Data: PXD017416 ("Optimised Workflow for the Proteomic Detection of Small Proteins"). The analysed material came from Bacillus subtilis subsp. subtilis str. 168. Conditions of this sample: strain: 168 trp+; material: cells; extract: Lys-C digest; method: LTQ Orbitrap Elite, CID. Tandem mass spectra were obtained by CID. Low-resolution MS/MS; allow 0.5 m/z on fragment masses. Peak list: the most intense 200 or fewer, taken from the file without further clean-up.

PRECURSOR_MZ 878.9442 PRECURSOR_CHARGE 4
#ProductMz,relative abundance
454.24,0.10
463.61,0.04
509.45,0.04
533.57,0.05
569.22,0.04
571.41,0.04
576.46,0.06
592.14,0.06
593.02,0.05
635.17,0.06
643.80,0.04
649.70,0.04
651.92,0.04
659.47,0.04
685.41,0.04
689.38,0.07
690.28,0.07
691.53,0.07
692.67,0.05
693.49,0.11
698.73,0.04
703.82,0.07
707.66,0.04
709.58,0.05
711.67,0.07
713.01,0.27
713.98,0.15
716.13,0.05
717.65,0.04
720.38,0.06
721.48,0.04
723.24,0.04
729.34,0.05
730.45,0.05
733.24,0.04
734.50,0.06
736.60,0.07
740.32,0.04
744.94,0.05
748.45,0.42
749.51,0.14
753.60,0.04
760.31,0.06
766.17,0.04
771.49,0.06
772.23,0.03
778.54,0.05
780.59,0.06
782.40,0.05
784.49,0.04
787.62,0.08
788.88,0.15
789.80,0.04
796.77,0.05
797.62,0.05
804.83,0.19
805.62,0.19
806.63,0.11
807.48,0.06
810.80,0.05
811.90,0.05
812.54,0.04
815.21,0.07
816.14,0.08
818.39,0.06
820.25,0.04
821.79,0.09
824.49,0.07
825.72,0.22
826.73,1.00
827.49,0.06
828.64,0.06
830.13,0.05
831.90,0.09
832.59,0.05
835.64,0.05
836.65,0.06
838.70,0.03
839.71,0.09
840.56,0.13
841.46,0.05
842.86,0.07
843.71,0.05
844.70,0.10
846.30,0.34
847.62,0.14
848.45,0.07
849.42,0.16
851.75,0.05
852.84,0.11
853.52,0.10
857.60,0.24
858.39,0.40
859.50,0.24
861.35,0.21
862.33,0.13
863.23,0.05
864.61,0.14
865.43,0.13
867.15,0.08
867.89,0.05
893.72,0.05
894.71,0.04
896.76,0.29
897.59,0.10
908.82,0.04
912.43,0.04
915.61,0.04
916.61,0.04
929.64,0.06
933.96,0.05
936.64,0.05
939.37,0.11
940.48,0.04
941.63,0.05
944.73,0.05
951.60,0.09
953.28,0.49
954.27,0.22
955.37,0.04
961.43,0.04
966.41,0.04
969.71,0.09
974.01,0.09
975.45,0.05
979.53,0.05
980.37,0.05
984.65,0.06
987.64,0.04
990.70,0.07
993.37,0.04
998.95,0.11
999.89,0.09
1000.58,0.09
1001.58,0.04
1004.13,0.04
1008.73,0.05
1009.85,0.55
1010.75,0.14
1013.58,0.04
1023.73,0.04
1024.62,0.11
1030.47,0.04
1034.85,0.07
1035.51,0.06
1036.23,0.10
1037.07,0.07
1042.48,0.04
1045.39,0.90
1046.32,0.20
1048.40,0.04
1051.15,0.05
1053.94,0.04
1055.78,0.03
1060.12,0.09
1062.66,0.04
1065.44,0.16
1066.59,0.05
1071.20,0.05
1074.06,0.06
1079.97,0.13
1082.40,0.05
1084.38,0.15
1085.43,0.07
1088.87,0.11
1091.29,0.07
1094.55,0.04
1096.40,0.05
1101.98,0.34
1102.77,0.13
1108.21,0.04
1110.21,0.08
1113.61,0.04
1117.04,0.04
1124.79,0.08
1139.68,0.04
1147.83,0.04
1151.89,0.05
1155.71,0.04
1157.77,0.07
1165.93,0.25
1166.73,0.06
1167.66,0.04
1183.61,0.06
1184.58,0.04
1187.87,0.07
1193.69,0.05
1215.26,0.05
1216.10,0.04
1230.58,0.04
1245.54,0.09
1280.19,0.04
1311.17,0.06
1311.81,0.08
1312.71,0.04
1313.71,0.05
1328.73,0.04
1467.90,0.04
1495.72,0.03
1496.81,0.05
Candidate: [Carbamyl]-THESDTGSPEVQIAILTDSINNLNEHLRTHK
Reliability: 70%
Other candidates: nothing close
Labelled peaks:
846.30,y14^2
896.76,y15^2
953.28,y16^2
1009.85,y17^2
1045.39,y18^2
1101.98,y19^2
1165.93,y20^2
858.39,b8
1084.38,b10
713.01,b13^2
1495.72,b14
748.45,b14^2
804.83,b15^2
861.35,b16^2
969.71,b18^2
859.50,b8 iso1
1085.43,b10 iso1